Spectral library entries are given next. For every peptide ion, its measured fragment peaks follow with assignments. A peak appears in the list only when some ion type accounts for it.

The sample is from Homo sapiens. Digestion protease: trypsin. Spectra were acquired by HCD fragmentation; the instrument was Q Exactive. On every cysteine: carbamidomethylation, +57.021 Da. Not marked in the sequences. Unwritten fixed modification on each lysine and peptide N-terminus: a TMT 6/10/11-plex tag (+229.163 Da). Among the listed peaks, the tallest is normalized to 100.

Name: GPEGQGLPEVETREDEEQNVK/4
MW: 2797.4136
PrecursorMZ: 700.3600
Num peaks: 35
186.087 7 internal GQ
199.108 16 internal PE-28
227.102 23 internal PE
230.170 27 tag ion
258.156 1 internal TR
287.191 11 b1
326.171 7 internal PEV
350.715 1 y4-17^2
376.275 47 y1
475.343 18 y2
485.292 7 a3
502.225 2 internal TRED
513.287 29 b3
552.298 5 b4-18
570.310 11 b4
572.359 2 y3-17
589.386 13 y3
698.367 23 b5
717.447 5 y4
727.393 6 a6
738.876 11 y10^2
755.388 100 b6
794.886 3 y11-17^2
803.399 8 y11^2
840.477 23 a7
844.415 2 y12-17^2
844.921 3 y12-17^2 M+1
852.932 15 y12^2
868.472 20 b7
908.444 6 y13-18^2
917.453 6 y13^2
957.466 6 y14-17^2
965.981 44 y14^2
975.535 5 y6
976.971 3 b16^2
Match confidence: almost certain

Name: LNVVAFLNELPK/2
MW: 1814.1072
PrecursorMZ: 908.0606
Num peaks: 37
120.081 6 imm. F
214.118 1 internal NV
226.082 1 internal NE-18
228.134 1 internal LN
230.170 63 tag ion
244.093 2 internal NE
313.188 2 internal NVV
315.259 13 a1
318.181 1 internal VAF
343.254 17 b1
357.177 4 internal LNE
376.276 27 y1
384.224 1 internal NVVA
429.302 4 a2
457.297 43 b2
473.328 100 y2
528.371 20 a3
556.365 37 b3
586.412 10 y3
627.439 7 a4
655.434 29 b4
697.443 1 y4-18
715.456 2 y4
726.472 31 b5
829.497 6 y5
845.546 6 a6
873.540 23 b6
899.554 3 p-17^2
942.581 6 y6
986.625 6 b7
1089.648 5 y7
1100.668 8 b8
1160.684 6 y8
1229.705 7 b9
1230.704 9 b9 M+1
1259.758 2 y9
1342.790 2 b10
Match confidence: almost certain

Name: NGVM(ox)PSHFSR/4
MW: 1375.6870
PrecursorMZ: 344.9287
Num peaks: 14
120.081 98 imm. F
158.092 17 y1-17
175.119 43 y1
205.113 7 y3^2
230.170 51 tag ion
245.124 14 y2-17
262.151 100 y2
273.643 2 y4^2
391.209 9 y3-18
392.193 6 y3-17
409.219 43 y3
546.279 7 y4
633.307 4 y5
730.366 3 y6
Match confidence: almost certain